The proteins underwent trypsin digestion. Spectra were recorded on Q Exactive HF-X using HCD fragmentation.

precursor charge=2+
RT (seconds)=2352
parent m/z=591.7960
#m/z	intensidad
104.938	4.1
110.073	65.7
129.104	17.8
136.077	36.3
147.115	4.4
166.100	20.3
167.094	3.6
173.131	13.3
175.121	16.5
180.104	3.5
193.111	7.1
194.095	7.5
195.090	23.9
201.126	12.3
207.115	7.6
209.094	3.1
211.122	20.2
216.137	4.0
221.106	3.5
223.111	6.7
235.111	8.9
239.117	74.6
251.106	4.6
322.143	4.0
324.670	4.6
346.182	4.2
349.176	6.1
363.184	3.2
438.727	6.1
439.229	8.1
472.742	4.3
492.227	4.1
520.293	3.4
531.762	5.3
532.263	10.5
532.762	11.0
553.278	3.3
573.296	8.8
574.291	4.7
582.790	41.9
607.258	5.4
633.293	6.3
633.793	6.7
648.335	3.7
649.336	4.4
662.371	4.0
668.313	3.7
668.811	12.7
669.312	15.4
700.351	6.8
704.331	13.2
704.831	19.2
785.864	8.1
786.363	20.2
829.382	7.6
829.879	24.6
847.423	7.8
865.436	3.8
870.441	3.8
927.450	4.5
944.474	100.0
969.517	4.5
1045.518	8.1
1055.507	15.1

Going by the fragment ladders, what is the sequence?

Precursor neutral mass is 1181.577 Da (m/z 591.7960, charge state 2+).

The y ladder begins at 19.018 (water plus a proton) and is read from the C-terminus:
y1 175.121: +156.103 = R
y? 553.278: +378.157 = residues left unassigned
y? 700.351: +147.073 = F
y? 847.423: +147.072 = F
y? 944.474: +97.051 = P
y? 1045.518: +101.044 = T
Step from the final y ion to the whole peptide (MH+): 137.07 = H

What the steps support is HTPFF<gap 378.157>R; they leave the rest open.

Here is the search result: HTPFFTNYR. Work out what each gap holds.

378.157 Da is TNY, whose residues add up to 378.154.
Total: 1181.562 Da calculated, 1181.577 Da from the precursor.

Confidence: 0.99
Peak annotations: 110.073 (imm H) | 136.077 (imm Y) | 175.121 (y1+) | 211.122 (a2+) | 221.106 (b2-H2O+) | 239.117 (b2+) | 346.182 (internal TPF) | 472.742 (y7++) | 553.278 (y4+) | 582.790 (p-H2O++) | 700.351 (y5+) | 847.423 (y6+) | 927.450 (y7-NH3+) | 944.474 (y7+) | 1045.518 (y8+)